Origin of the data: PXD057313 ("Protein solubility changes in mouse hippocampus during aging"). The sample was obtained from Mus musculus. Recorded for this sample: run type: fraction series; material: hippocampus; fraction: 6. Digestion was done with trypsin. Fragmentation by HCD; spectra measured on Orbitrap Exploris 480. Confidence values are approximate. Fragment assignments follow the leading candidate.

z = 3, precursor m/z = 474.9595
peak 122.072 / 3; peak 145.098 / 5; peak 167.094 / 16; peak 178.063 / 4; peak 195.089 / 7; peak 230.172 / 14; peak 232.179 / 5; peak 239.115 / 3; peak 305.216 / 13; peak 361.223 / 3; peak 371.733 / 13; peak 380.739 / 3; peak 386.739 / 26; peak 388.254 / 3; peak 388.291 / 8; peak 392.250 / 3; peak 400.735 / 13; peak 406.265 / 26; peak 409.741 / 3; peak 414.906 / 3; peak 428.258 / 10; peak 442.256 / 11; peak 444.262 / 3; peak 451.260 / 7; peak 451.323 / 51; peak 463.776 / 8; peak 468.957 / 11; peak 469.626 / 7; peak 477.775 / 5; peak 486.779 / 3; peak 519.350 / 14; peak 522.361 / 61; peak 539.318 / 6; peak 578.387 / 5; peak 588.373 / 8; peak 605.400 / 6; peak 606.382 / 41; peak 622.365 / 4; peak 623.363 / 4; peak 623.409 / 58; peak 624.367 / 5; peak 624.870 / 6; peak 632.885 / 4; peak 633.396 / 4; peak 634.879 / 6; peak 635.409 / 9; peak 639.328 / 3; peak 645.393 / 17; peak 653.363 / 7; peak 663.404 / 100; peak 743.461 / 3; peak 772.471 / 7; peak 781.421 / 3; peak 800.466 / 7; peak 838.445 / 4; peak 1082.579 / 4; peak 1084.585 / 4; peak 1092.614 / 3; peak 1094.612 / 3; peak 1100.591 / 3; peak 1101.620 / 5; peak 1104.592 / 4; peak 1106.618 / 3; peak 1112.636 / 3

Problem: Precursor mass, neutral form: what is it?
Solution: Applying (m/z − 1.00728) × 3 yields 1421.857 Da.

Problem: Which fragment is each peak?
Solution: 451.323 y_1 | 522.361 y_2 | 623.409 y_3 | 380.739 y_4^2 | 406.265 b_1 | 519.350 b_2 | 606.382 b_3 | 663.404 b_4 | 800.466 b_5 | 400.735 b_5^2 | 451.260 b_6^2 | 486.779 b_7^2 | 605.400 y_3-18 | 371.733 y_4-18^2 | 588.373 b_3-18 | 645.393 b_4-18 | 442.256 b_6-18^2 | 477.775 b_7-18^2 | 578.387 a_3 | 635.409 a_4 | 772.471 a_5 | 468.957 precursor-18^3 | 167.094 internal-GH-28 | 195.089 internal-GH | 239.115 internal-HT | 305.216 intact tag

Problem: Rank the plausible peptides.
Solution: [+304.2071]-TLSGHTAK[+304.2071] - confident, 99%

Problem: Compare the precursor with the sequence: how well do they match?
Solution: That is an error of +5.6 ppm, since the calculated m/z is 474.9569.

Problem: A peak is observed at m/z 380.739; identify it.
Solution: For m/z 380.739, the assignment is y_4^2: the last 4 residues (HTAK), charge 2+.